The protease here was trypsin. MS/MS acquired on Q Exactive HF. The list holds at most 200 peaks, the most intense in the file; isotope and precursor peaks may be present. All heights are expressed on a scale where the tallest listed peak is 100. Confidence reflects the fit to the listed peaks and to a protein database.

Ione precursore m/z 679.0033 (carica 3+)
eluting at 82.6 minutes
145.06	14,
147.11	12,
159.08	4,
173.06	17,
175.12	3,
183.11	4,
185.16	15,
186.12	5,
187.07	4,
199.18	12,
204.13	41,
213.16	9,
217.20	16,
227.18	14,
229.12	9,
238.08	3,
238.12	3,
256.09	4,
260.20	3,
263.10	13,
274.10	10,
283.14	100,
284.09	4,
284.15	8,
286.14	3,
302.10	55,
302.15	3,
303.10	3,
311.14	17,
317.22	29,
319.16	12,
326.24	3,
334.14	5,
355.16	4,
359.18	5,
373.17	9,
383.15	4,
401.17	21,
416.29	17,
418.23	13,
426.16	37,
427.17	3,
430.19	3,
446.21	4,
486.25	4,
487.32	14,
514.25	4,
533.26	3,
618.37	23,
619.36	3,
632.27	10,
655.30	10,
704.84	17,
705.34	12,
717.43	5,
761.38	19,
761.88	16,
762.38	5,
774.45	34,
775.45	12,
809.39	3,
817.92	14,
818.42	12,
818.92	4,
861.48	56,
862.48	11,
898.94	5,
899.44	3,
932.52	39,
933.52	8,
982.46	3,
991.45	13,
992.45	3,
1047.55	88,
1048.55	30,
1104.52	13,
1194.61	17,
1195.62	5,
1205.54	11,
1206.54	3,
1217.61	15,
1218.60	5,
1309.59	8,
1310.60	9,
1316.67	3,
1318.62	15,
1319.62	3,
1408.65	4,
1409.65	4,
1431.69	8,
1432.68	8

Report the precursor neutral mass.
2033.988 Da, which is the difference m/z − 1.00728 multiplied by 3.

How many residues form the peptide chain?
It contains 18 residues.

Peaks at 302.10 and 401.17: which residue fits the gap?
Taking the difference yields 99.07, in agreement with valine (V), residue mass 99.07.

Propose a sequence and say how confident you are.
  N(deam)GEVLLVENTRFEDVDGK (98%)

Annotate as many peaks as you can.
147.11: y(1), 204.13: y(2), 319.16: y(3), 418.23: y(4), 533.26: y(5), 1309.59: y(11), 655.30: y(11)(2+), 1408.65: y(12), 704.84: y(12)(2+), 761.38: y(13)(2+), 817.92: y(14)(2+), 173.06: b(2), 302.10: b(3), 401.17: b(4), 514.25: b(5), 809.39: b(14)(2+), 186.12: y(2)-H2O, 284.09: b(3)-H2O, 383.15: b(4)-H2O, 145.06: a(2), 274.10: a(3), 373.17: a(4), 286.14: internal GEV, 326.24: internal VLL, 303.10: b(3) isotope, 705.34: y(12)(2+) isotope, 761.88: y(13)(2+) isotope, 762.38: y(13)(2+) 2nd isotope, 818.42: y(14)(2+) isotope, 818.92: y(14)(2+) 2nd isotope, 1310.60: y(11) isotope, 1409.65: y(12) isotope

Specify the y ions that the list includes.
y1, y2, y3, y4, y5, y11, y12, y13 and y14.

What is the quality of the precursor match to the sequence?
Error -1.2 ppm vs. calculated m/z 679.0041.

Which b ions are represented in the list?
b2, b3, b4, b5 and b14.